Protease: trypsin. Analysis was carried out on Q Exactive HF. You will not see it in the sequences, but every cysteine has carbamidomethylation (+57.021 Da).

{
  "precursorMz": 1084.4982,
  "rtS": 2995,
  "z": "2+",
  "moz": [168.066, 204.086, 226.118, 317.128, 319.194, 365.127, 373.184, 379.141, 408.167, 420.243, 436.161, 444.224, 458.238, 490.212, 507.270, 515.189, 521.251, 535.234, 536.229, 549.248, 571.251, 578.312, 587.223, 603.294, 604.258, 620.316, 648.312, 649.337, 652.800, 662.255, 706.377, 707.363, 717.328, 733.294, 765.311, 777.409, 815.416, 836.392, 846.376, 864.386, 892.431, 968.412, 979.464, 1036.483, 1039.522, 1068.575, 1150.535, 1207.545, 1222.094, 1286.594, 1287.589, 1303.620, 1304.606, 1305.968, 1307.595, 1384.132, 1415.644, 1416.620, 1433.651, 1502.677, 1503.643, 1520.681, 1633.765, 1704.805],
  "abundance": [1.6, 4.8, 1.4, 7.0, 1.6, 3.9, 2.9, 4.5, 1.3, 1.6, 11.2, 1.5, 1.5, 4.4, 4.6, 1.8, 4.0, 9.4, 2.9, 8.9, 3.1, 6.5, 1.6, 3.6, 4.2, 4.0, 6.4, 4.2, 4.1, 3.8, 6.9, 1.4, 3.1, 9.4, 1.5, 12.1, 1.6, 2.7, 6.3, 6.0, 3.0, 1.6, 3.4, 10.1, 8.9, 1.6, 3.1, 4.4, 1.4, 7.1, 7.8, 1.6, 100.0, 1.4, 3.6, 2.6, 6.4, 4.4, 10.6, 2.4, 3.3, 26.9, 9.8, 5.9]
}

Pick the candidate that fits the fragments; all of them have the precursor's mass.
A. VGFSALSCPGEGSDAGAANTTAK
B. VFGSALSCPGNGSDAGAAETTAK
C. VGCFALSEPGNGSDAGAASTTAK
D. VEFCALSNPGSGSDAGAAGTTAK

Best fit: C
Matched b and y ions: 2 for A, 3 for B, 22 for C and 3 for D.

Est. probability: 0.99
Peaks accounted for: 319.194 -> y3; 420.243 -> y4; 507.270 -> y5; 578.312 -> y6; 706.377 -> y8; 777.409 -> y9; 892.431 -> y10; 979.464 -> y11; 1036.483 -> y12; 1150.535 -> y13; 1207.545 -> y14; 1304.606 -> y15; 652.800 -> y15++; 1433.651 -> y16; 717.328 -> y16++; 1520.681 -> y17; 1633.765 -> y18; 1704.805 -> y19; 317.128 -> b3; 535.234 -> b5; 648.312 -> b6; 864.386 -> b8; 1286.594 -> y15-H2O; 1287.589 -> y15-NH3; 1415.644 -> y16-H2O; 1416.620 -> y16-NH3; 1502.677 -> y17-H2O; 1503.643 -> y17-NH3; 846.376 -> b8-H2O; 836.392 -> a8; 365.127 -> int. GCF; 379.141 -> int. CFA; 436.161 -> int. GCFA